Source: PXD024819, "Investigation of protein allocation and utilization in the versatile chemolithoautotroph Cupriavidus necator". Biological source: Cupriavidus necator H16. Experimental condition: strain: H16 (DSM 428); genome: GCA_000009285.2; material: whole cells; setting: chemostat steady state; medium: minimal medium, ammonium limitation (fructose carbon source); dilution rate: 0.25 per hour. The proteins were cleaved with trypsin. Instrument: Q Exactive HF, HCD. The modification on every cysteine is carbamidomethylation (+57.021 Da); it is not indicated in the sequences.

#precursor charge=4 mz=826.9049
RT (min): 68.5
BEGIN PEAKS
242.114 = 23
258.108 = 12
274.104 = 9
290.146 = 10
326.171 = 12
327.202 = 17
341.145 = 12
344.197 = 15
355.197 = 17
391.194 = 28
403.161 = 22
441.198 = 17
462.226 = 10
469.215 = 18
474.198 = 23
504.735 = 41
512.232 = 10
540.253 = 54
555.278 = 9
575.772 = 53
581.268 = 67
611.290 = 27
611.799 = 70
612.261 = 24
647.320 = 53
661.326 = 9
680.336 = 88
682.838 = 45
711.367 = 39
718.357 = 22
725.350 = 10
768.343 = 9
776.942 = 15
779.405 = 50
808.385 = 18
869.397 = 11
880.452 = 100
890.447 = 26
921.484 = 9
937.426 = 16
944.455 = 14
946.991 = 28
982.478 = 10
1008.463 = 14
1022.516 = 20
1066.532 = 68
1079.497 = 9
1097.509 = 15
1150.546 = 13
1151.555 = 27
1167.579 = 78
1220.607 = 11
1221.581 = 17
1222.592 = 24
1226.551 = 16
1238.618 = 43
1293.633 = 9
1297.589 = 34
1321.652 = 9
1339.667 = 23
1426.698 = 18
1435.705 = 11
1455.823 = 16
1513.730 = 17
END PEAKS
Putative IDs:
  ITPQDGVDPVEAAAAVAGESSTATWTVVW(+3.99)TDR (0.90)
Mods: oxidation to kynurenine on W29
Calculated mass: 3303.5895 Da
Share of listed intensity explained: 54%
Backbone bonds with an ion: 19 of 31
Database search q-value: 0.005
Order not shown by the fragments: I1-D5, G6-V7, D8-V10, V16-E19, D31-R32
Fragment matches:
- y2, 290.15
- y3, 391.19
- y4, 581.27
- y5, 680.34
- y6, 779.41
- y7, 880.45
- y8, 1066.53
- y9, 1167.58
- y10, 1238.62
- y11, 1339.67
- y12, 1426.70
- y13, 1513.73
- b5, 555.28
- b7, 711.37
- b10, 1022.52
- b11, 1151.56
- b12, 1222.59
- b13, 1293.63
- b15, 1435.71
- y9-NH3, 1150.55
- y10-H2O, 1220.61
- y10-NH3, 1221.58
- y11-H2O, 1321.65
- y11-H2O 2+, 661.33
- b8-H2O, 808.39
- internal-AGE, 258.11
- internal-GES, 274.10
- internal-PVE, 326.17
- internal-PQD, 341.15
- internal-DPVE, 441.20
- internal-PQDGVD, 612.26